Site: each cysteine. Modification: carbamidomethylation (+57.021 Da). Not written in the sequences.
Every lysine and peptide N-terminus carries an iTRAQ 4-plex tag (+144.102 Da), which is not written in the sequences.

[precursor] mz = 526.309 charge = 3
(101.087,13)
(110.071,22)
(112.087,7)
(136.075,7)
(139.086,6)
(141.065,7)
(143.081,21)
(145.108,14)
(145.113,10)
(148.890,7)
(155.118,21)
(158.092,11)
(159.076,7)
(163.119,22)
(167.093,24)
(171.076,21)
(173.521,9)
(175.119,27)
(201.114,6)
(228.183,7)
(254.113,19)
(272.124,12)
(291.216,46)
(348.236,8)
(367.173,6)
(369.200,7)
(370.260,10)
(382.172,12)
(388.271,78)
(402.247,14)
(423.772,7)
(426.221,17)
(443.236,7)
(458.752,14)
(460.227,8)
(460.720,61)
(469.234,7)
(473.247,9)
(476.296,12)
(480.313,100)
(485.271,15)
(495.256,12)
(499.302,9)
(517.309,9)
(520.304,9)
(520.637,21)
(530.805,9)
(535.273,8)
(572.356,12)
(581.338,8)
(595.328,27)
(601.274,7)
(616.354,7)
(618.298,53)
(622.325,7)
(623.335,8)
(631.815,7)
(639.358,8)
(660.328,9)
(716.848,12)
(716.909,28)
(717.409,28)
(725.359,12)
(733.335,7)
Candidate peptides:
1. RDSDLGKEPK (prob. 0.99)
Modifications: only the fixed ones | Elemental formula: C59[13C]9H117N18[15N]3O21 | Calculated mass: 1575.8946 Da | Matched intensity: 39% | Bond coverage: 6 of 9 | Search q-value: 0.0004 | Measured neutral mass: 1575.905 Da | Residues whose order the peaks leave open: R1-D2, S3-D4, G6-K7
Fragment matches:
m/z 112.087: imm. R-NH3
m/z 291.216: y1
m/z 370.260: y2-H2O
m/z 388.271: y2
m/z 423.772: y5 2+
m/z 480.313: y6 2+
m/z 499.302: y3-H2O
m/z 517.309: y3
m/z 520.304: parent-H2O 3+
m/z 520.637: parent-NH3 3+
m/z 530.805: b7 2+
m/z 572.356: internal-LGKE
m/z 581.338: y8 2+
m/z 595.328: b8 2+
m/z 601.274: b4-NH3
m/z 618.298: b4

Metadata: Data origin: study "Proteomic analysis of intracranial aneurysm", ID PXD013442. The sample was taken from Homo sapiens. The digesting enzyme was trypsin. Spectra were recorded on LTQ Orbitrap using HCD fragmentation.